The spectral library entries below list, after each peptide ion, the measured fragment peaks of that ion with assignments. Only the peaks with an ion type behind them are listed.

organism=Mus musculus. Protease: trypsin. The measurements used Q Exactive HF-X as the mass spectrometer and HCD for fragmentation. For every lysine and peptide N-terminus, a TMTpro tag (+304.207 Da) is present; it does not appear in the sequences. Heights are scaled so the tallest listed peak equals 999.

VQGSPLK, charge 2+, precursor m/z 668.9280
BEGIN PEAKS
305.214 <372> [tag ion]
376.288 <357> [a1]
404.283 <743> [b1]
451.321 <579> [y1]
504.350 <42> [a2]
532.342 <355> [b2]
564.405 <46> [y2]
589.364 <226> [b3]
648.401 <212> [a4]
658.386 <76> [b4-H2O]
661.458 <999> [y3]
676.396 <529> [b4]
748.490 <196> [y4]
805.512 <348> [y5]
858.538 <77> [a6]
886.533 <191> [b6]
915.561 <78> [y6-H2O]
916.543 <194> [y6-NH3]
933.570 <249> [y6]
END PEAKS
Reliability: confident, 99%

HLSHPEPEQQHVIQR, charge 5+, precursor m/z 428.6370
BEGIN PEAKS
110.072 <999> [H immonium]
175.120 <130> [y1]
197.105 <112> [int. SH-CO]
199.109 <337> [int. PE-CO]
221.643 <40> [b1²⁺]
225.100 <46> [int. SH]
227.104 <202> [int. PE]
286.153 <42> [y2-NH3]
303.179 <83> [y2]
321.702 <39> [b3²⁺]
326.700 <41> [y5²⁺]
355.163 <78> [int. PEQ]
381.226 <111> [b4-H2O²⁺]
390.232 <103> [b4²⁺]
414.283 <40> [a1]
416.264 <249> [y3]
442.279 <179> [b1]
446.245 <53> [y7-NH3²⁺]
503.280 <55> [b6²⁺]
510.276 <50> [y8-H2O²⁺]
515.333 <210> [y4]
519.281 <40> [y8²⁺]
555.364 <144> [b2]
567.808 <166> [y9²⁺]
624.385 <97> [b3-H2O]
642.396 <184> [b3]
652.393 <179> [y5]
780.453 <98> [y6]
908.512 <75> [y7]
1037.555 <47> [y8]
END PEAKS
Reliability: confident, 99%

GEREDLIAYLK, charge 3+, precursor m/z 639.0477
BEGIN PEAKS
136.077 <338> [Y immonium]
446.232 <999> [b5²⁺]
451.324 <488> [y1]
502.774 <189> [b6²⁺]
559.316 <197> [b7²⁺]
564.409 <332> [y2]
594.835 <400> [b8²⁺]
676.367 <293> [b9²⁺]
727.474 <218> [y3]
798.512 <240> [y4]
874.430 <304> [b5-NH3]
891.454 <258> [b5]
987.513 <180> [b6-NH3]
1024.681 <118> [y6]
1117.628 <121> [b7]
1160.670 <123> [a8]
1188.664 <198> [b8]
1323.733 <207> [a9]
1351.729 <171> [b9]
END PEAKS
Reliability: confident, 99%